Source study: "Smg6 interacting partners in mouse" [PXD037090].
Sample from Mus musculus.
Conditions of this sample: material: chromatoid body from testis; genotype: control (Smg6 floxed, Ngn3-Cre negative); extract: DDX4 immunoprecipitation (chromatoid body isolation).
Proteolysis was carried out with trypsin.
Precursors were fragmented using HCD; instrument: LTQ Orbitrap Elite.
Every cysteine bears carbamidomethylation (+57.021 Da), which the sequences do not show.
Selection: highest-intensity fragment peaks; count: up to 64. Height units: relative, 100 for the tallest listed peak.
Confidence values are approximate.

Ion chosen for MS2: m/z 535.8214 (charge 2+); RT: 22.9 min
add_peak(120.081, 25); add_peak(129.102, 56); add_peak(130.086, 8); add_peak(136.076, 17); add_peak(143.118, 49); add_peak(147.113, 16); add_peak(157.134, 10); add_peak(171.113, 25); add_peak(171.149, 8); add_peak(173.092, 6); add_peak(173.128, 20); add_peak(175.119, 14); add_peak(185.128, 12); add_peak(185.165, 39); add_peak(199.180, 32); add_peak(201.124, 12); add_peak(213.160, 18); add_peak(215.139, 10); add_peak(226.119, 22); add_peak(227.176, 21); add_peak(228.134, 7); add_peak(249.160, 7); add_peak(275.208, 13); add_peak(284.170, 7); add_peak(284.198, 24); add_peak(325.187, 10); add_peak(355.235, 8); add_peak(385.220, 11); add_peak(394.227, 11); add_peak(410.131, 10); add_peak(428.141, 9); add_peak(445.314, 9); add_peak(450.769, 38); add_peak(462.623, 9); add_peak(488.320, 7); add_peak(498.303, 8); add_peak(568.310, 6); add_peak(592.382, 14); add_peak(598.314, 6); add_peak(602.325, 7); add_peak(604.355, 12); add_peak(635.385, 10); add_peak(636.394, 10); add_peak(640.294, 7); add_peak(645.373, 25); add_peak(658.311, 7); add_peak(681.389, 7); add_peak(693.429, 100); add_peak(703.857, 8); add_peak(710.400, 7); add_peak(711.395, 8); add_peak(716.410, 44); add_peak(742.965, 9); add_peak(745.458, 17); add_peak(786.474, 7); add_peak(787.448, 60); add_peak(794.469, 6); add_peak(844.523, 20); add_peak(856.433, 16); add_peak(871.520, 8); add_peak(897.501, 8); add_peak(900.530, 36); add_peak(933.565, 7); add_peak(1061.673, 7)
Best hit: GILAAFLTHK 99%
PTMs: none
Formula: C51H83N13O12
Theoretical neutral mass: 1069.6284 Da
Protein: UDP-glucose:glycoprotein glucosyltransferase 1 (Uggt2, E9Q4X2)
Species: Mus musculus
Precursor neutral mass: 1069.628 Da
Peak identities: {"120.081": "imm(F)", "129.102": "y(1)-H2O", "130.086": "y(1)-NH3", "143.118": "a(2)", "147.113": "y(1)", "171.113": "b(2)", "284.170": "y(2)", "284.198": "b(3)", "355.235": "b(4)", "385.220": "y(3)", "394.227": "y(7)^2", "450.769": "y(8)^2", "498.303": "y(4)", "645.373": "y(5)", "716.410": "y(6)", "787.448": "y(7)", "900.530": "y(8)"}